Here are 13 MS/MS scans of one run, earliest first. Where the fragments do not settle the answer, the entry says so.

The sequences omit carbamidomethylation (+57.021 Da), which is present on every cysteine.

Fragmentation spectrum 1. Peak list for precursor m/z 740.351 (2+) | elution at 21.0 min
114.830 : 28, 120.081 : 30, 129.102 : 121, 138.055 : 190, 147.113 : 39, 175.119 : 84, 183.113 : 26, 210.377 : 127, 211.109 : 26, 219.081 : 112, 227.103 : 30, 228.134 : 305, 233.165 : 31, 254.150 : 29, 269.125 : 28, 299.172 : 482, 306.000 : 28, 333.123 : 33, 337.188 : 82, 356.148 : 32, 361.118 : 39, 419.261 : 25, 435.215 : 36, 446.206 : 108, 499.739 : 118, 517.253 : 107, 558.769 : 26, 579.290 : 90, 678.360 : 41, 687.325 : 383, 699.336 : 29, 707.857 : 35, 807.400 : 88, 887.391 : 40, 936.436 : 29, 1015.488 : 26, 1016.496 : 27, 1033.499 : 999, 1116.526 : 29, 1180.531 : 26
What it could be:
  LNAM(+15.99)PEEVCSGKK selected as M+1 - 99%
Elemental formula: C60H103N17O22S2
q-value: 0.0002
Neutral mass: 1478.687 Da (M+1 peak)
Interpreted peaks: [(147.113, "y1+"), (419.261, "y4+"), (579.290, "y5+"), (678.360, "y6+"), (807.400, "y7+"), (936.436, "y8+"), (1033.499, "y9+"), (517.253, "y9++"), (1180.531, "y10+"), (228.134, "b2+"), (299.172, "b3+"), (446.206, "b4+"), (129.102, "y1-H2O+"), (1015.488, "y9-H2O+"), (211.109, "b2-NH3+"), (707.857, "parent-CH4SO++"), (219.081, "AM(+15.99) internal"), (227.103, "PE internal"), (333.123, "NAM(+15.99) internal"), (356.148, "PEE internal"), (1016.496, "y9-H2O+ 13C")]

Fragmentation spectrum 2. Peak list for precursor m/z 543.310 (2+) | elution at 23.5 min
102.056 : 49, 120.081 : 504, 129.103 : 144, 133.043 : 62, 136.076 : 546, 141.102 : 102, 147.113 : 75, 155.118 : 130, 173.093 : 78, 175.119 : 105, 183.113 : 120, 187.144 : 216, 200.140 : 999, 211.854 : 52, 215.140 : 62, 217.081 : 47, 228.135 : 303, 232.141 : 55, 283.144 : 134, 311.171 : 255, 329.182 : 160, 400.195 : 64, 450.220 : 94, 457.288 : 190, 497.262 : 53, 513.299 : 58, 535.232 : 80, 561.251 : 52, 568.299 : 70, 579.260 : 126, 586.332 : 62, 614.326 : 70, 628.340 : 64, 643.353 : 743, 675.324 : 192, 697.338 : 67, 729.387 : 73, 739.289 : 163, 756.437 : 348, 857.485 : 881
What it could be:
  NITIGEGRPK selected as M+1 - 99%
Elemental formula: C46H81N15O15
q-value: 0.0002
Neutral mass: 1084.605 Da (M+1 peak)
Interpreted peaks: [(147.113, "y1+"), (457.288, "y4+"), (586.332, "y5+"), (643.353, "y6+"), (756.437, "y7+"), (857.485, "y8+"), (228.135, "b2+"), (329.182, "b3+"), (129.103, "y1-H2O+"), (311.171, "b3-H2O+"), (200.140, "a2+"), (187.144, "IT-CO internal"), (215.140, "IT internal"), (400.195, "GEGR internal"), (102.056, "Imm-E")]

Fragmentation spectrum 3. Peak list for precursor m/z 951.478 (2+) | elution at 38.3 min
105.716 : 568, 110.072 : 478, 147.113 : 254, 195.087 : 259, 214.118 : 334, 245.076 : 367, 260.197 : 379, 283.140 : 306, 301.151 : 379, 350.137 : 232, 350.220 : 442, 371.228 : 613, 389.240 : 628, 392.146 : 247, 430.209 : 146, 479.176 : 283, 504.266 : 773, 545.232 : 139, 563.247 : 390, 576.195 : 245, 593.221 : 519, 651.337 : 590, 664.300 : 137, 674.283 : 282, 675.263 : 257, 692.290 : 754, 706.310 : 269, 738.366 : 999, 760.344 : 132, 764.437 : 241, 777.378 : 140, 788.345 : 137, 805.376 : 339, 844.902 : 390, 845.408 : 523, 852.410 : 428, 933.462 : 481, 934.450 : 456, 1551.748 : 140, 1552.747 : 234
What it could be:
  LVHGTEDVGNDIGSGFRK selected as M+1 - 60%
  other - 40%
Neutral mass: 1900.941 Da (M+1 peak)
Interpreted peaks: [(147.113, "y1+"), (764.437, "y7+"), (1551.748, "y15+"), (844.902, "y16++"), (350.220, "b3+"), (110.072, "Imm-H"), (845.408, "y16++ 13C"), (1552.747, "y15+ 13C")]

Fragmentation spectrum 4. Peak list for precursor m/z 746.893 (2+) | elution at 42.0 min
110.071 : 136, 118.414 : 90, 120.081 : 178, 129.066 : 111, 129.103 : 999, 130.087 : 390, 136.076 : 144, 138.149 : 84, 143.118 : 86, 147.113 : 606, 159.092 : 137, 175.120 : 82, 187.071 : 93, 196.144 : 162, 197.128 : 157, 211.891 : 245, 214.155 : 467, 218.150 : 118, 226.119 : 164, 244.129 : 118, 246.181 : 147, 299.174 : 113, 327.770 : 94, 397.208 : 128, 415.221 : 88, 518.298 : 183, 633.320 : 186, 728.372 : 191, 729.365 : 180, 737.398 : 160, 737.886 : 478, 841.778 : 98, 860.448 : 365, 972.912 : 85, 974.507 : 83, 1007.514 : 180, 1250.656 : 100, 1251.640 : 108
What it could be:
  QIDKFNIDNSAVK selected as M+1 - 99%
Elemental formula: C65H106N18O22
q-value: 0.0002
Neutral mass: 1491.771 Da (M+1 peak)
Interpreted peaks: [(147.113, "y1+"), (246.181, "y2+"), (518.298, "y5+"), (633.320, "y6+"), (860.448, "y8+"), (1007.514, "y9+"), (1250.656, "y11+"), (974.507, "b8+"), (129.103, "y1-H2O+"), (130.087, "y1-NH3+"), (728.372, "b6-H2O+"), (729.365, "b6-NH3+"), (214.155, "a2+"), (737.398, "parent-H2O++"), (737.886, "parent-NH3++"), (244.129, "DK internal"), (120.081, "Imm-F")]

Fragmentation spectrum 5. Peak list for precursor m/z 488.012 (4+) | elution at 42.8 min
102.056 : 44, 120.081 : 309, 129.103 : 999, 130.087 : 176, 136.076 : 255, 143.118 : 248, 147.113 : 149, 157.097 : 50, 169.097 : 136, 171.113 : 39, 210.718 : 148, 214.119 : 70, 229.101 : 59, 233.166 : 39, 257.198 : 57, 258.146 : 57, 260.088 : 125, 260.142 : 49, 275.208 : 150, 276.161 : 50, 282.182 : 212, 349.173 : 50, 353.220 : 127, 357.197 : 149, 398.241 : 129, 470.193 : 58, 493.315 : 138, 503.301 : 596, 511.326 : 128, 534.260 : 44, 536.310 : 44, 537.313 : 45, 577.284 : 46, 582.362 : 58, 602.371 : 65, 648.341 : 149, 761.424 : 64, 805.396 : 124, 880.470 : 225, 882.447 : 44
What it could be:
  KTPALAQSDGVDYVPMKK selected as M+1 - 90%
Elemental formula: C86H142N22O27S
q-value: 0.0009
Neutral mass: 1948.019 Da (M+1 peak)
Interpreted peaks: [(147.113, "y1+"), (275.208, "y2+"), (503.301, "y4+"), (602.371, "y5+"), (880.470, "y7+"), (398.241, "b4+"), (511.326, "b5+"), (582.362, "b6+"), (129.103, "y1-H2O+"), (130.087, "y1-NH3+"), (257.198, "y2-H2O+"), (493.315, "b5-H2O+"), (260.088, "SDG internal"), (282.182, "PAL internal"), (353.220, "PALA internal"), (357.197, "PMK internal"), (136.076, "Imm-Y")]

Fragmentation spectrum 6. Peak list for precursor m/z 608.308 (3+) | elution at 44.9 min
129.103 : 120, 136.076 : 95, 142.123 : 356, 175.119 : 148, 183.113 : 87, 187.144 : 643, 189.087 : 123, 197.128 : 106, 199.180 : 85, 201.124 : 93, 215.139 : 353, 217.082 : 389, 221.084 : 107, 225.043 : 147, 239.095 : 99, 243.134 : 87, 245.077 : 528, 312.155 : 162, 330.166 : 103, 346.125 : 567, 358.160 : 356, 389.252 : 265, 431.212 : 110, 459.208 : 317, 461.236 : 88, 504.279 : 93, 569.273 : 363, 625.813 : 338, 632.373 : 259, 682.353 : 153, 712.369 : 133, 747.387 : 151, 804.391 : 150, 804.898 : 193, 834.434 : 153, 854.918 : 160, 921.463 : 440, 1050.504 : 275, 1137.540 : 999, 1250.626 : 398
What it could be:
  ITDEIISESSDKDITR selected as M+1 - 99%
Elemental formula: C75H128N20O32
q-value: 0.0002
Neutral mass: 1821.902 Da (M+1 peak)
Interpreted peaks: [(175.119, "y1+"), (389.252, "y3+"), (504.279, "y4+"), (632.373, "y5+"), (834.434, "y7+"), (921.463, "y8+"), (461.236, "y8++"), (1050.504, "y9+"), (1137.540, "y10+"), (569.273, "y10++"), (1250.626, "y11+"), (625.813, "y11++"), (682.353, "y12++"), (804.391, "y14++"), (854.918, "y15++"), (215.139, "b2+"), (330.166, "b3+"), (459.208, "b4+"), (197.128, "b2-H2O+"), (312.155, "b3-H2O+"), (187.144, "a2+"), (431.212, "a4+"), (183.113, "IS-H2O internal"), (189.087, "TD-CO internal"), (201.124, "IS internal"), (217.082, "TD internal"), (243.134, "EI internal"), (245.077, "DE internal"), (346.125, "TDE internal"), (358.160, "DEI internal"), (804.898, "y14++ 13C")]

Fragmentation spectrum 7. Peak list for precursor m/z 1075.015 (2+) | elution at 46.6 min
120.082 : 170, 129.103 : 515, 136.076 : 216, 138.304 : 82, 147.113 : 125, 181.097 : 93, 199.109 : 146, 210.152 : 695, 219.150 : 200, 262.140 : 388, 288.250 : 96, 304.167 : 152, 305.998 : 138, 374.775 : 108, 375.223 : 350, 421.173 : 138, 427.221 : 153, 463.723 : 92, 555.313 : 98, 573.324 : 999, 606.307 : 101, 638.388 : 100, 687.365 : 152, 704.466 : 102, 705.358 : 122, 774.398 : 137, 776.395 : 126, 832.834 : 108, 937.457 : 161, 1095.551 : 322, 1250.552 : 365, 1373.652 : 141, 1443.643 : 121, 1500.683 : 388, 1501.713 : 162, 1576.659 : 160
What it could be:
  VFGTDKGANYSAYSNPTIDK selected as M+1 - 99%
Elemental formula: C95H142N24O33
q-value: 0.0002
Neutral mass: 2148.015 Da (M+1 peak)
Interpreted peaks: [(147.113, "y1+"), (262.140, "y2+"), (375.223, "y3+"), (573.324, "y5+"), (687.365, "y6+"), (774.398, "y7+"), (937.457, "y8+"), (1500.683, "y14+"), (304.167, "b3+"), (705.358, "b7+"), (776.395, "b8+"), (129.103, "y1-H2O+"), (555.313, "y5-H2O+"), (1443.643, "b14-H2O+"), (219.150, "a2+"), (181.097, "PT-H2O internal"), (199.109, "PT internal"), (421.173, "FGTD internal"), (427.221, "PTID internal"), (120.082, "Imm-F"), (136.076, "Imm-Y")]

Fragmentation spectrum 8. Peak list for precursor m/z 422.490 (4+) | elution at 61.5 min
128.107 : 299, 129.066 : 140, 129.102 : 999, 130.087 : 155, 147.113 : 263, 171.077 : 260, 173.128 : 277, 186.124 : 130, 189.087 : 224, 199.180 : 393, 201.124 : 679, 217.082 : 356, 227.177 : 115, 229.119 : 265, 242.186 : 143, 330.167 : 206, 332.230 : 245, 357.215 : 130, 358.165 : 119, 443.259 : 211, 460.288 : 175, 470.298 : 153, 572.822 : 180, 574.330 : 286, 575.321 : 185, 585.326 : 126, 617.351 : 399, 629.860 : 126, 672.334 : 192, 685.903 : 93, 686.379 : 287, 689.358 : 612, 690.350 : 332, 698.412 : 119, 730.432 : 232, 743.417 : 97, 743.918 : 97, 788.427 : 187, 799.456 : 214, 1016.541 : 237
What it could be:
  VTDLLKDLVDNQGKK selected as M+1 - 99%
Elemental formula: C73H128N20O25
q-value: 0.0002
Neutral mass: 1685.931 Da (M+1 peak)
Interpreted peaks: [(147.113, "y1+"), (332.230, "y3+"), (460.288, "y4+"), (574.330, "y5+"), (689.358, "y6+"), (788.427, "y7+"), (1016.541, "y9+"), (572.822, "y10++"), (685.903, "y12++"), (743.417, "y13++"), (201.124, "b2+"), (129.102, "y1-H2O+"), (130.087, "y1-NH3+"), (443.259, "y4-NH3+"), (672.334, "y6-NH3+"), (173.128, "a2+"), (330.167, "TDL internal"), (357.215, "LKD internal"), (470.298, "DLLK internal"), (743.918, "y13++ 13C")]

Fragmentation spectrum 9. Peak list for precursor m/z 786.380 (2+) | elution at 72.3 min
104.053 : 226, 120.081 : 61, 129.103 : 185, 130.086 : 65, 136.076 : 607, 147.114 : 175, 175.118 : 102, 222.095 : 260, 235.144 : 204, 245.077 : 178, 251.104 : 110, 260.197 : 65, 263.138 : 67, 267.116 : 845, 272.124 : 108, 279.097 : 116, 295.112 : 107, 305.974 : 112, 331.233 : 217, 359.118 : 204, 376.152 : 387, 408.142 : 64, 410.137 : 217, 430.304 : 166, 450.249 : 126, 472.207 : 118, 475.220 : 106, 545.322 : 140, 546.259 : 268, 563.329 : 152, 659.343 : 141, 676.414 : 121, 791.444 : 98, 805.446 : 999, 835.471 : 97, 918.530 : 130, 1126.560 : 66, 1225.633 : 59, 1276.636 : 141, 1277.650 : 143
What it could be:
  MYDENLPYDVALK selected as M+1 - 99%
Elemental formula: C71H107N15O23S
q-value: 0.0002
Neutral mass: 1570.745 Da (M+1 peak)
Interpreted peaks: [(147.114, "y1+"), (260.197, "y2+"), (331.233, "y3+"), (430.304, "y4+"), (545.322, "y5+"), (805.446, "y7+"), (918.530, "y8+"), (1276.636, "y11+"), (295.112, "b2+"), (410.137, "b3+"), (129.103, "y1-H2O+"), (130.086, "y1-NH3+"), (267.116, "a2+"), (245.077, "DE internal"), (251.104, "YD-CO internal"), (279.097, "YD internal"), (359.118, "DEN internal"), (376.152, "PYD internal"), (408.142, "YDE internal"), (472.207, "DENL internal"), (475.220, "PYDV internal"), (546.259, "PYDVA internal"), (659.343, "PYDVAL internal"), (104.053, "Imm-M"), (136.076, "Imm-Y")]

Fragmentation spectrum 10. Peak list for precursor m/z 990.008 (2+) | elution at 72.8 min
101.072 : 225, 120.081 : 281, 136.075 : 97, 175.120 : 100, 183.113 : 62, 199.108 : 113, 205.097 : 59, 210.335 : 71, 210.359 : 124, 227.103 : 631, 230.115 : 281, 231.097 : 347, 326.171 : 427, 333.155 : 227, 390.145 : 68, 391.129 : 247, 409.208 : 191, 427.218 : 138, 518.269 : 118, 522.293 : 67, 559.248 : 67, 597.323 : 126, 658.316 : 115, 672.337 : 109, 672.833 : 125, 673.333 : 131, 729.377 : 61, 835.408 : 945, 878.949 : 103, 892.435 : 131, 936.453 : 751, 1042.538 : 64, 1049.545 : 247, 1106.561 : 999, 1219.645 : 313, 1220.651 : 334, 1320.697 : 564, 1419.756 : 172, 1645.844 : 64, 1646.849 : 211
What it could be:
  FGQPEVTLGITPGYGGTQR selected as M+1 - 99%
Elemental formula: C88H136N24O28
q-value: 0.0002
Neutral mass: 1978.001 Da (M+1 peak)
Interpreted peaks: [(175.120, "y1+"), (518.269, "y5+"), (835.408, "y8+"), (936.453, "y9+"), (1049.545, "y10+"), (1106.561, "y11+"), (1219.645, "y12+"), (1320.697, "y13+"), (1419.756, "y14+"), (1645.844, "y16+"), (205.097, "b2+"), (333.155, "b3+"), (559.248, "b5+"), (658.316, "b6+"), (878.949, "y17-NH3++"), (199.108, "TP internal"), (227.103, "PE internal"), (230.115, "TQ internal"), (326.171, "PEV internal"), (427.218, "PEVT internal"), (597.323, "PEVTLG internal"), (101.072, "Imm-Q"), (120.081, "Imm-F"), (136.075, "Imm-Y"), (1220.651, "y12+ 13C"), (1646.849, "y16+ 13C")]

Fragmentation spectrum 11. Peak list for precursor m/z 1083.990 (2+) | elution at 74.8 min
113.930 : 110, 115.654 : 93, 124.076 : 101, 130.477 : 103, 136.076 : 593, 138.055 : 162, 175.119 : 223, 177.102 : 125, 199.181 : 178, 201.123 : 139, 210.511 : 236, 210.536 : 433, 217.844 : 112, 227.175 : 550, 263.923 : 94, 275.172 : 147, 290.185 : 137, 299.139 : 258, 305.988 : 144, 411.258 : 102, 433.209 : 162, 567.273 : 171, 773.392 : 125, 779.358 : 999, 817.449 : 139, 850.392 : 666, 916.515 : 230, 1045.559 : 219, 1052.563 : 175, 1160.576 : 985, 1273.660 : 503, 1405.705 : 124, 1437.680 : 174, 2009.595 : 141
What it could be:
  YYGGCEYIDEVETLAIDR selected as M+1 - 90%
Elemental formula: C95H140N22O34S
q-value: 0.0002
Neutral mass: 2165.965 Da (M+1 peak)
Interpreted peaks: [(175.119, "y1+"), (817.449, "y7+"), (916.515, "y8+"), (1045.559, "y9+"), (1160.576, "y10+"), (1273.660, "y11+"), (299.139, "a2+"), (136.076, "Imm-Y")]

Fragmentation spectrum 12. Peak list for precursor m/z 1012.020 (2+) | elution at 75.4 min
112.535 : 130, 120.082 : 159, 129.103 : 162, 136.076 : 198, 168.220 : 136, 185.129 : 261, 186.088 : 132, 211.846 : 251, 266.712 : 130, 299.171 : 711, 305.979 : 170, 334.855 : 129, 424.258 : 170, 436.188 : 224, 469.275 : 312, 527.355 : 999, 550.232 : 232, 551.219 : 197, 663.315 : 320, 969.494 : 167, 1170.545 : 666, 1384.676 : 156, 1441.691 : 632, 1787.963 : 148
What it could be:
  IAVQGIGNVGSYTVLNCEK selected as M+1 - 90%
Elemental formula: C87H144N24O29S
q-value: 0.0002
Neutral mass: 2022.025 Da (M+1 peak)
Interpreted peaks: [(436.188, "y3+"), (550.232, "y4+"), (663.315, "y5+"), (1170.545, "y10+"), (185.129, "b2+"), (469.275, "b5+"), (129.103, "y1-H2O+"), (299.171, "AVQ internal"), (136.076, "Imm-Y")]

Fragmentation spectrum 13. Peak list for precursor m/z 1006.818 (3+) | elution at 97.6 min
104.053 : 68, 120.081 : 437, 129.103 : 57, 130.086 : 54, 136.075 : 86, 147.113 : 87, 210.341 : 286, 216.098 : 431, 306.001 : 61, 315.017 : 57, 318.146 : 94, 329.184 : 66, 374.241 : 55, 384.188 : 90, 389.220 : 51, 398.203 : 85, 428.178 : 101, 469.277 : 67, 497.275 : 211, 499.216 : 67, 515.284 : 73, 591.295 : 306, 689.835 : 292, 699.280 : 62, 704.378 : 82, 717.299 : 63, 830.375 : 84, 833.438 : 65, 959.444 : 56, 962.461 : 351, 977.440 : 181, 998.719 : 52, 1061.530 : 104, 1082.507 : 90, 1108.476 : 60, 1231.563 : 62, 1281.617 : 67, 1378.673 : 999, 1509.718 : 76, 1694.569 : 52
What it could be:
  TNISVPSQDASMLFM(+15.99)PGYVEELGCGGIK selected as M+2 - 55%
  TNISVPSQDASM(+15.99)LFMPGYVEELGCGGIK selected as M+2 - 35%
Neutral mass: 3017.432 Da (M+2 peak)
Interpreted peaks for the first candidate: [(147.113, "y1+"), (374.241, "y4+"), (591.295, "y6+"), (704.378, "y7+"), (962.461, "y9+"), (1061.530, "y10+"), (1281.617, "y12+"), (1378.673, "y13+"), (689.835, "y13++"), (216.098, "b2+"), (329.184, "b3+"), (515.284, "b5+"), (1231.563, "b12+"), (129.103, "y1-H2O+"), (130.086, "y1-NH3+"), (398.203, "b4-H2O+"), (497.275, "b5-H2O+"), (1082.507, "b11-H2O+"), (318.146, "PGY internal"), (428.178, "PSQD internal"), (499.216, "PSQDA internal"), (104.053, "Imm-M"), (120.081, "Imm-F"), (136.075, "Imm-Y")]

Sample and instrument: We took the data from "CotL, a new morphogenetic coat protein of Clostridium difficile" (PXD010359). The sample was sourced from Clostridioides difficile 630. Recorded for this sample: strain: 630; material: spores; extract: total spore proteins, urea 8 M. Digestion protease: trypsin. Tandem mass spectra were obtained on Q Exactive HF by means of HCD fragmentation.